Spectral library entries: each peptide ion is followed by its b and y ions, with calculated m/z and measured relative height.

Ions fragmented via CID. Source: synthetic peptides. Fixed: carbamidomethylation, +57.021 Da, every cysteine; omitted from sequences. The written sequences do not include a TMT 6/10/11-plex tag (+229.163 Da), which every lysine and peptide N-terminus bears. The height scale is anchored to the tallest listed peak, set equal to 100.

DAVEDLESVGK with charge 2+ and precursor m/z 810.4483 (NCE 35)
345.197 26 b1
376.276 9 y1
416.234 22 b2
433.297 37 y2
515.303 25 b3
532.366 13 y3
619.398 45 y4
644.345 25 b4
748.440 21 y5
759.372 100 b5
861.524 77 y6
872.456 19 b6
976.551 25 y7
1001.499 34 b7
1088.531 16 b8
1105.594 29 y8
1187.599 8 b9
1204.662 13 y9
1244.621 6 b10
1275.699 18 y10

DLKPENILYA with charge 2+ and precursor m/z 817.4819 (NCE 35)
345.197 8 b1
458.281 3 b2
521.321 9 b5^2
578.342 36 b6^2
634.884 62 b7^2
691.426 100 b8^2
772.958 92 b9^2
1041.635 2 b5
1155.677 2 b6
1176.683 2 y8
1268.761 2 b7
1289.767 5 y9
1381.846 2 b8

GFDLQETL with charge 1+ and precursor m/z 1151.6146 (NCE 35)
434.260 6 b2
549.287 92 b3
662.371 28 b4
790.430 59 b5
919.472 100 b6
1020.520 52 b7

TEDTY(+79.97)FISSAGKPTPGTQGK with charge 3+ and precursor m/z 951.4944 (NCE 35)
331.218 1 b1
376.276 4 y1
408.742 2 y6^2
433.297 5 y2
459.266 1 y7^2
460.260 7 b2
561.356 5 y3
575.287 20 b3
662.403 2 y4
676.335 2 b4
686.422 7 y9^2
714.932 10 y10^2
719.425 3 y5
750.451 10 y11^2
793.967 11 y12^2
816.478 29 y6
837.483 10 y13^2
894.025 9 y14^2
917.525 5 y7
919.365 100 b5
919.953 58 b12^2
967.559 4 y15^2
968.479 3 b13^2
1014.578 54 y8
1019.003 2 b14^2
1066.433 4 b6
1067.529 3 b15^2
1089.074 1 y16^2
1096.040 2 b16^2
1139.598 24 y17^2
1179.517 10 b7
1197.111 9 y18^2
1210.593 2 b18^2
1239.104 1 b19^2
1261.633 2 y19^2
1266.549 2 b8
1428.858 2 y10
1481.640 2 b11
1499.895 2 y11
1838.898 2 b12

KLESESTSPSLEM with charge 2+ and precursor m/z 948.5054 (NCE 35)
566.834 4 b6^2
576.270 14 y5
587.428 3 b1
617.358 6 b7^2
660.874 17 b8^2
663.302 4 y6
700.512 6 b2
709.401 2 b9^2
752.917 36 b10^2
809.459 19 b11^2
829.555 8 b3
851.382 2 y8
873.980 100 b12^2
916.587 12 b4
1045.629 10 b5
1132.661 5 b6
1233.709 10 b7
1320.741 31 b8
1504.826 1 b10